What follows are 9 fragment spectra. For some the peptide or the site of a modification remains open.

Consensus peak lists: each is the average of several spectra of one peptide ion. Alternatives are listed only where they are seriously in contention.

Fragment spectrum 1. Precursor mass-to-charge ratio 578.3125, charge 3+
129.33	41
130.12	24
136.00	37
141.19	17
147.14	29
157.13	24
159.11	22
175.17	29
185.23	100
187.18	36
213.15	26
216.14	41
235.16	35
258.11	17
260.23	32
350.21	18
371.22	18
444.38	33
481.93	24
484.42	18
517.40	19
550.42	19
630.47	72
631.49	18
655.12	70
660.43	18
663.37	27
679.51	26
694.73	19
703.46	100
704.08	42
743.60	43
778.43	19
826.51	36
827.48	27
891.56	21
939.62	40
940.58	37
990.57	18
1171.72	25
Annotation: y1+ = 147.14; a2+ = 185.23; y3++ = 187.18; b2+ = 213.15; y2+ = 260.23; y4+ = 444.38; y6+ = 630.47; y6+ isotope = 631.49; y12++ = 655.12; y13++ = 703.46; y7+ = 743.60; b9+ = 990.57; y11+ = 1171.72
Peptide matches:
  LVDPHDQNAIADALLK (99%)

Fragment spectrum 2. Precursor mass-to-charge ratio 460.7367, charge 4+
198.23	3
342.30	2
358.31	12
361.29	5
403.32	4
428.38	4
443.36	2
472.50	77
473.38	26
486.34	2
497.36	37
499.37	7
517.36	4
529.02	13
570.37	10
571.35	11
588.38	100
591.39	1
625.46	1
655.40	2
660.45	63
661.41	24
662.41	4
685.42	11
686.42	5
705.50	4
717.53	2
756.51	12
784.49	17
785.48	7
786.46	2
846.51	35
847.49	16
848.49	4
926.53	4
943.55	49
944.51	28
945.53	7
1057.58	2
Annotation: y3-H2O+ = 342.30; a4+ = 358.31; y7++ = 472.50; y4+ = 497.36; y8++ = 529.02; b6-H2O+ = 570.37; b6-NH3+ = 571.35; b6+ = 588.38; y5+ = 660.45; y5+ isotope = 661.41; b7+ = 685.42; b7+ isotope = 686.42; a8+ = 756.51; b8+ = 784.49; b8+ isotope = 785.48; y6+ = 846.51; y6+ isotope = 847.49; y7-NH3+ = 926.53; y7+ = 943.55; y7+ isotope = 944.51
Peptide matches:
  RASASDPVIPWYHANR (99%)

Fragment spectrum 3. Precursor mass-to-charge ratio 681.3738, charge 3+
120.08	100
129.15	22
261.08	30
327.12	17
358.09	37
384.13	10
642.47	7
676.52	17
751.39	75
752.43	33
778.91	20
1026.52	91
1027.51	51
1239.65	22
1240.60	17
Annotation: imm(F) = 120.08; b3-NH3+ = 358.09; y11++ = 676.52; y6+ = 751.39; y6+ isotope = 752.43; y8+ = 1026.52; y8+ isotope = 1027.51; y10+ = 1239.65; y10+ isotope = 1240.60
Peptide matches:
  NPYITTLNVFQAYTLKR (90%)

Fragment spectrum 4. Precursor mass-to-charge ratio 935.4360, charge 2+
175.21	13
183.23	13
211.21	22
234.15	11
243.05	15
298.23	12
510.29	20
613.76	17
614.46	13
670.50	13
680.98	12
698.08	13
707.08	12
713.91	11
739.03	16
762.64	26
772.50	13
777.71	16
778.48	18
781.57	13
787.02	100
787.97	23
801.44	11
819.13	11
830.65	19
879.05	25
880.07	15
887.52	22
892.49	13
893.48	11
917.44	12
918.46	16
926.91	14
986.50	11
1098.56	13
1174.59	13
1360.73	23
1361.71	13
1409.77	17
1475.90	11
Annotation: a2+ = 183.23; b2+ = 211.21; y2+ = 234.15; b3+ = 298.23; b5+ = 510.29; y12++ = 680.98; y6+ = 772.50; y14++ = 787.02; b15++ = 819.13; y15++ = 830.65; y16++ = 879.05; y7+ = 887.52; y8+ = 986.50; b11+ = 1098.56; y10+ = 1174.59; y12+ = 1360.73; y12+ isotope = 1361.71
Peptide matches:
  LPSPN(deam)GESTVDC(cam)HQISK (99%)

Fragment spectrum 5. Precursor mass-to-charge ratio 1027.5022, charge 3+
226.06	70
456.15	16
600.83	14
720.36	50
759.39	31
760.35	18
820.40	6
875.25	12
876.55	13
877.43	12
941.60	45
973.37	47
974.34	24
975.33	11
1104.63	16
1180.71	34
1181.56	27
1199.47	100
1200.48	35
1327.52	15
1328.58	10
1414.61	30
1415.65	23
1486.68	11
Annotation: b7+ = 720.36; b18++ = 941.60; b21++ = 1104.63; y21++ = 1180.71; y10+ = 1199.47; y10+ isotope = 1200.48; y11+ = 1328.58; y12+ = 1415.65; y13+ = 1486.68
Peptide matches:
  PAPKPQTPPPQPETQASEPQTPEQQQ(deam)SR (25%)
  PAPKPQTPPPQPETQASEPQTPEQQ(deam)QSR (25%)
  PAPKPQTPPPQPETQASEPQTPEQ(deam)QQSR (25%)
  PAPKPQTPPPQPETQASEPQ(deam)TPEQQQSR (10%)

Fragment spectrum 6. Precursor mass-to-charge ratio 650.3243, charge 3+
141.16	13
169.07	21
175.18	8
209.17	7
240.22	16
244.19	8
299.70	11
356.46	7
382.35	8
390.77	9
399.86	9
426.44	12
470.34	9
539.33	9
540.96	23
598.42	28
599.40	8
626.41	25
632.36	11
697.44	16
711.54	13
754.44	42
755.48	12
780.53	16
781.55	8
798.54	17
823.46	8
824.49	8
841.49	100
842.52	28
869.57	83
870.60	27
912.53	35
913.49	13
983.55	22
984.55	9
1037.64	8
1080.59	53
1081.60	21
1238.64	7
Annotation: y1+ = 175.18; y2-H2O+ = 244.19; b5++ = 299.70; b6++ = 356.46; b7++ = 399.86; b4+ = 470.34; y4+ = 539.33; y11++ = 540.96; b5+ or b12++ = 598.42; y5+ = 626.41; y6+ = 697.44; b6+ = 711.54; y7+ = 754.44; y7+ isotope = 755.48; b7-H2O+ = 780.53; b7+ = 798.54; y8-H2O+ = 823.46; y8+ = 841.49; y8+ isotope = 842.52; b8+ = 869.57; b8+ isotope = 870.60; y9+ = 912.53; y9+ isotope = 913.49; y10+ = 983.55; y10+ isotope = 984.55; b10+ = 1037.64; y11+ = 1080.59; y11+ isotope = 1081.60; y13+ = 1238.64
Peptide matches:
  RANQQISAPAASGASNYSR (99%)

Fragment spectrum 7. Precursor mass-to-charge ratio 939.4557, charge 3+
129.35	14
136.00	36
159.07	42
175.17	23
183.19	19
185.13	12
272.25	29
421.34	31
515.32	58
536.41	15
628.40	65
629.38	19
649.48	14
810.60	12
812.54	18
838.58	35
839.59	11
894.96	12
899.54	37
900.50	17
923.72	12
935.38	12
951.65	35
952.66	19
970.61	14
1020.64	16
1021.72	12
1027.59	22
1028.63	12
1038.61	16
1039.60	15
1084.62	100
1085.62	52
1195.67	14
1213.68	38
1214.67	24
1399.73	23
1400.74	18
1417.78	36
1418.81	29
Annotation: imm(Y) = 136.00; imm(W) = 159.07; y1+ = 175.17; b2+ = 272.25; y3+ = 421.34; b4+ = 515.32; y4+ = 536.41; b5+ = 628.40; b5+ isotope = 629.38; y5+ = 649.48; a7+ = 810.60; y6+ = 812.54; b7+ = 838.58; b7+ isotope = 839.59; y7+ = 899.54; y7+ isotope = 900.50; b8+ = 951.65; b8+ isotope = 952.66; y8+ = 970.61; b9-H2O+ = 1020.64; b9-H2O+ isotope = 1021.72; y9+ = 1027.59; y9+ isotope = 1028.63; b9+ = 1038.61; y10+ = 1084.62; y10+ isotope = 1085.62; y11-H2O+ = 1195.67; y11+ = 1213.68; y11+ isotope = 1214.67; y12+ = 1399.73; y12+ isotope = 1400.74; b12+ = 1417.78; b12+ isotope = 1418.81
Peptide matches:
  RDQDIPLLSYSEWEGGASYLDFVR (99%)

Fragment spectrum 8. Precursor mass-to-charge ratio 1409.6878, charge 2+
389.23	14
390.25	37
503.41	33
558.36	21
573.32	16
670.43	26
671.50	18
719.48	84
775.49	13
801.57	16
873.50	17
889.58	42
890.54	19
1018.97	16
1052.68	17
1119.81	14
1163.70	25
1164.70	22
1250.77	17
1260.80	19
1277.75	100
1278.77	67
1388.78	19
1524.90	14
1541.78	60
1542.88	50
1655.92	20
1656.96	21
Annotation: y3+ = 390.25; y4+ = 503.41; b5+ = 670.43; y6+ = 719.48; y7-NH3+ = 801.57; y8+ = 889.58; y8+ isotope = 890.54; y9+ = 1052.68; b9+ = 1163.70; b9+ isotope = 1164.70; b10+ = 1250.77; y11-NH3+ = 1260.80; y11+ = 1277.75; y11+ isotope = 1278.77; y12-NH3+ = 1388.78; b12-NH3+ = 1524.90; b12+ = 1541.78; b12+ isotope = 1542.88; y14+ = 1655.92; y14+ isotope = 1656.96
Peptide matches:
  LEQWLIENHSYQPQYAVSELNEK (90%)

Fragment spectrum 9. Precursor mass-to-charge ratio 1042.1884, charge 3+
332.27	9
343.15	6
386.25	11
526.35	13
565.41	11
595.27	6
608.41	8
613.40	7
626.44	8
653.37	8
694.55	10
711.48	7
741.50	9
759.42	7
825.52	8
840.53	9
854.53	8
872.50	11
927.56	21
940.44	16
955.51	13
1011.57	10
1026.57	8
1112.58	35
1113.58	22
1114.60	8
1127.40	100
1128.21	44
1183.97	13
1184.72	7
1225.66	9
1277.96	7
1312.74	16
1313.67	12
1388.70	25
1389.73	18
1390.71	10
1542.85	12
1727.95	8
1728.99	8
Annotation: y3+ = 332.27; y11++ = 613.40; y6+ = 711.48; b8+ = 759.42; y7+ = 825.52; b9-H2O+ = 854.53; b9+ = 872.50; y10+ = 1112.58; y10+ isotope = 1113.58; y22++ = 1127.40; y23++ = 1183.97; y11+ = 1225.66; y25++ = 1277.96; y12+ = 1312.74; y12+ isotope = 1313.67; y16+ = 1727.95; y16+ isotope = 1728.99
Peptide matches:
  LDPASSSTLPASGNVSVTQSLSVTNNQHGQK (90%)

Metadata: The sample was obtained from Zea mays. The method of fragmentation was HCD. Fragment tolerance: 0.5 m/z.